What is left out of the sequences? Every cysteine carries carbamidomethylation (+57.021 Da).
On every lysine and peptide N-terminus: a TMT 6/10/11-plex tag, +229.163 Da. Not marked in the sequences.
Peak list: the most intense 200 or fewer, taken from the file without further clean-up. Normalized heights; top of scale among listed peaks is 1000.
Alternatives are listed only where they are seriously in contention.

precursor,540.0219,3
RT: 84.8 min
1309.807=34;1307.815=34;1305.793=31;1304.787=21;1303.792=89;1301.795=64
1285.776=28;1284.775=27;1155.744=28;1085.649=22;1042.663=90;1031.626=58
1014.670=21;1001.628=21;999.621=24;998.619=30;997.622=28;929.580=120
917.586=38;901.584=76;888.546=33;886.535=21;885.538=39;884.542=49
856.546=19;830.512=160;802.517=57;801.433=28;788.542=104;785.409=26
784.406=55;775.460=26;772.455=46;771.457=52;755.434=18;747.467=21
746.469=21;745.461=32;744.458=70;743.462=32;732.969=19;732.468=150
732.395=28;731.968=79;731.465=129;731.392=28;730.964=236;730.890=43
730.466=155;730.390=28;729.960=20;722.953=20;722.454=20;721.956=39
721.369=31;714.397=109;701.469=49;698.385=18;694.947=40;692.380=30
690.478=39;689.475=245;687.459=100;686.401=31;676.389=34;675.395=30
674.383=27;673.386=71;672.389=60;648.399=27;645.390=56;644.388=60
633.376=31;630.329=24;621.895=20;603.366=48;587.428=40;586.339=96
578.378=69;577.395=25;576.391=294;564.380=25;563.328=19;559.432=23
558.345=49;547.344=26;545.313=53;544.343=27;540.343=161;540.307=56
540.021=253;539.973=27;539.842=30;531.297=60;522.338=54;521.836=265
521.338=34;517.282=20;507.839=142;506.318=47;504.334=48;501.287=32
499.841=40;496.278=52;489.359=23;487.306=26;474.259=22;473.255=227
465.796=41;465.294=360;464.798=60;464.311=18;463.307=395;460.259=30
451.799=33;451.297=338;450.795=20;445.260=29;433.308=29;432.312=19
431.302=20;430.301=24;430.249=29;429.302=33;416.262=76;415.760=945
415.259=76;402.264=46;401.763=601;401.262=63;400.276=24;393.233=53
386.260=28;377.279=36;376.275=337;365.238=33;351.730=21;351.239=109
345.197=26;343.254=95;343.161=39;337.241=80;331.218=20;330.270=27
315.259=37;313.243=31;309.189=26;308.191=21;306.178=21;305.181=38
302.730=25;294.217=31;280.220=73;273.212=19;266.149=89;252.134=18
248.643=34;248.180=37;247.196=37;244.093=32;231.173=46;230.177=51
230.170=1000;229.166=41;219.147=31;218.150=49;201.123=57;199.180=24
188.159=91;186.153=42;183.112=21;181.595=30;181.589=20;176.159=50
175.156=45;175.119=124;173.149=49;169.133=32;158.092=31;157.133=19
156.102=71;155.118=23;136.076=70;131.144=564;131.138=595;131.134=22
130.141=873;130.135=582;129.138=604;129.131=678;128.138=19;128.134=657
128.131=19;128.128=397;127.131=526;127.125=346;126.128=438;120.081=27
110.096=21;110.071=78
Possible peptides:
- KNEVLLSK | 99%
Modified residues: only the fixed ones
Cleavages seen: 7 of 7
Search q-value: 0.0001
Order taken from the database: none
Fragment ions: 126.128 is reporter ion, 127.125 is reporter ion, 127.131 is reporter ion, 128.128 is reporter ion, 128.131 is reporter ion, 128.134 is reporter ion, 128.138 is reporter ion, 129.131 is reporter ion, 129.138 is reporter ion, 130.135 is reporter ion, 130.141 is reporter ion, 131.134 is reporter ion, 131.138 is reporter ion, 131.144 is reporter ion, 230.170 is whole tag, 231.173 is whole tag 13C, 294.217 is b1++, 343.161 is NEV internal, 351.239 is b2++, 376.275 is y1, 377.279 is y1 13C, 386.260 is y5-NH3++, 415.760 is b3++, 416.262 is b3++ 13C, 463.307 is y2, 464.311 is y2 13C, 465.294 is b4++, 465.796 is b4++ 13C, 521.836 is b5++, 522.338 is b5++ 13C, 540.021 is precursor+++, 559.432 is a1, 576.391 is y3, 577.395 is y3 13C, 578.378 is b6++, 587.428 is b1, 621.895 is b7++, 689.475 is y4, 690.478 is y4 13C, 701.469 is b2, 788.542 is y5, 802.517 is a3, 830.512 is b3, 901.584 is a4, 917.586 is y6, 929.580 is b4, 1014.670 is a5, 1031.626 is y7, 1042.663 is b5, 1155.744 is b6

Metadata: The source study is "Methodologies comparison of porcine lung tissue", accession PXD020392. organism=Sus scrofa domesticus. Sample details: material: lung tissue; tmt mix: control and hydrogen sulfide inhalation lung samples; fraction: fraction 4. Proteins were cut into peptides with trypsin. Setup: Orbitrap Fusion Lumos, HCD.